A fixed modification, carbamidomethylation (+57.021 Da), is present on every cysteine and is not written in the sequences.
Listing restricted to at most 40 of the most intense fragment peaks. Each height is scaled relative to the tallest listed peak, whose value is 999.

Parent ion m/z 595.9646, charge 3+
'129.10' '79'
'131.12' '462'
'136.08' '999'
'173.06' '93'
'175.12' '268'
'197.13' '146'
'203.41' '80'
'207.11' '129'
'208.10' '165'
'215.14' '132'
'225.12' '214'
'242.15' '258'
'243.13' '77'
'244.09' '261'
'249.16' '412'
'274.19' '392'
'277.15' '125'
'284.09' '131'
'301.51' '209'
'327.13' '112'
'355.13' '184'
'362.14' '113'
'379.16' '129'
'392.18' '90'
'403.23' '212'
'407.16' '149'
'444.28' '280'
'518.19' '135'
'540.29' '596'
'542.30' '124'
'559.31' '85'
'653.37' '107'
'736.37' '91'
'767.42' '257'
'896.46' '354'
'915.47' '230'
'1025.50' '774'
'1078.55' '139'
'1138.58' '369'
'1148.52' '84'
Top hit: LQGDAYIEENIHEVR [99%]
Modified residues: none | Elemental formula: C77H120N22O27 | Calculated mass: 1784.8693 Da | Matched intensity: 56% | Backbone bonds with an ion: 9 of 14 | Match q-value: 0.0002 | Protein: Mycothiol S-conjugate amidase (mca, A0ABY6IAR1) | Taxon: Streptomyces peucetius | Observed mass: 1784.872 Da
Explained peaks: 175.12 = y1, 274.19 = y2, 403.23 = y3, 540.29 = y4, 653.37 = y5, 767.42 = y6, 896.46 = y7, 1025.50 = y8, 242.15 = b2, 225.12 = b2-NH3, 173.06 = internal GD, 215.14 = internal IE-CO, 243.13 = internal IE, 244.09 = internal EN, 407.16 = internal GDAY, 136.08 = Y immonium
Another precursor seems to contribute: IYDLQDPSIK, 2+, precursor 596.32. Ions: 277.15 = b2, 392.18 = b3, 444.28 = y4, 559.31 = y5, 915.47 = y8, 1078.55 = y9

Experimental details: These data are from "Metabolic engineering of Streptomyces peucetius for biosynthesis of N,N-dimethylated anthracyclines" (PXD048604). Sample organism: Streptomyces peucetius subsp. caesius. Proteolysis was carried out with trypsin. Fragment spectra were generated by HCD and measured on Q Exactive HF.